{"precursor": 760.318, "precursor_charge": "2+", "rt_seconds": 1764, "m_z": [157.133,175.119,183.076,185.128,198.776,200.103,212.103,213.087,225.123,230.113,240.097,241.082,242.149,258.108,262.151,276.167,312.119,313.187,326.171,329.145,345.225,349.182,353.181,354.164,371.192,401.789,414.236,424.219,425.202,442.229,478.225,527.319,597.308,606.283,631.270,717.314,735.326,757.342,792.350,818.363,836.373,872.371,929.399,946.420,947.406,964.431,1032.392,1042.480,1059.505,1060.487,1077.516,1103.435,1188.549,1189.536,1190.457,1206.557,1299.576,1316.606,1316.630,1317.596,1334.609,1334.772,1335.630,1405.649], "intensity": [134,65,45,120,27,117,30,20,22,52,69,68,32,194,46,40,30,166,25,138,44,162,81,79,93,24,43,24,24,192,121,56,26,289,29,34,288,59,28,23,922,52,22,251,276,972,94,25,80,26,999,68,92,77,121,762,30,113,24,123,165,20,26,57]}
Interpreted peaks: 175.119 -> y1; 345.225 -> y3; 597.308 -> y5; 757.342 -> y6; 872.371 -> y7; 1032.392 -> y8; 1103.435 -> y9; 1190.457 -> y10
Interpretation: ESLSAC[Carbamidomethyl]DC[Carbamidomethyl]HDLGR, good
Formula: C58H94N20O24S2
Theoretical neutral mass: 1518.6191 Da
Cleavages seen: 8 of 12
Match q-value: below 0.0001
Protein: Glycogen debranching enzyme (A0A3Q0KC14)
Residues: 614-626
Species: Schistosoma mansoni
Observed mass: 1518.621 Da
Residues whose order the peaks leave open: E1-L3, H9-D10, L11-G12
Further peaks fit a co-eluting peptide: LAQELQTEQESSR/2 at m/z 759.87, with 185.128 -> b2; 262.151 -> y2; 313.187 -> b3; 349.182 -> y3; 442.229 -> b4; 478.225 -> y4; 606.283 -> y5; 735.326 -> y6; 836.373 -> y7; 964.431 -> y8; 1077.516 -> y9; 1206.557 -> y10; 1334.609 -> y11; 1405.649 -> y12

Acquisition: Sample origin: Schistosoma mansoni. Sample details: material: esophageal fragment of adult worm; time: adult, 45 days after mouse infection. Peptides were produced with trypsin as the protease. Source instrument: Q Exactive HF.